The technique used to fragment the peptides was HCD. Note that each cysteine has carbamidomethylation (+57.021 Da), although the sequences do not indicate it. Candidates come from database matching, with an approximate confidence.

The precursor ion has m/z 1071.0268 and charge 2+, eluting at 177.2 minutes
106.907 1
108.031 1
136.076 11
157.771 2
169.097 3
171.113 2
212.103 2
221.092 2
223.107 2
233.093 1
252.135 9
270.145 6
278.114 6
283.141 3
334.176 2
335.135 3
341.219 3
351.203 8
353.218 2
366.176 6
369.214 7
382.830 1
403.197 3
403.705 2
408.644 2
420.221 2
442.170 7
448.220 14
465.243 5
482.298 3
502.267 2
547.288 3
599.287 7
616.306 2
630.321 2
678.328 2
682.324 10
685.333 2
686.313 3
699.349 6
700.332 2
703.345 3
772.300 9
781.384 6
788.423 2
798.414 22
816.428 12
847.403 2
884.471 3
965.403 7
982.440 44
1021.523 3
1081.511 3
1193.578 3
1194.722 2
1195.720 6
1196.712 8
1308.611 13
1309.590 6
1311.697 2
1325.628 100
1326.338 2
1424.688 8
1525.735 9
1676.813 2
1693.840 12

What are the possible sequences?
IGYNPATVPFVPISGWHGDN, probability 0.99

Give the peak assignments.
ion	m/z
y4	442.170
y7	772.300
y9	982.440
y10	1081.511
y12	1325.628
y13	1424.688
y14	1525.735
y16	1693.840
b2	171.113
b3	334.176
b4	448.220
b6	616.306
b8	816.428
y9-NH3	965.403
y12-NH3	1308.611
y16-NH3	1676.813
b6-NH3	599.287
b7-H2O	699.349
b7-NH3	700.332
b8-H2O	798.414
internal PA	169.097
internal NP	212.103
internal GY	221.092
internal PAT-H2O	252.135
internal PAT	270.145
internal YN	278.114
internal NPA	283.141
internal GYN	335.135
internal PATV	369.214
Y immonium	136.076

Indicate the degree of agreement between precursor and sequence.
Calculated m/z: 1071.0262; error: +0.6 ppm.

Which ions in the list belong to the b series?
b2, b3, b4, b6 and b8.

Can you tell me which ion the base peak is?
The annotation at m/z 1325.628 is y12, which stands for the last 12 residues (PFVPISGWHGDN), charge 1+.

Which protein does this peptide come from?
Elongation factor 1-alpha 2 (EEF1A2, Q05639), residues 181 to 200.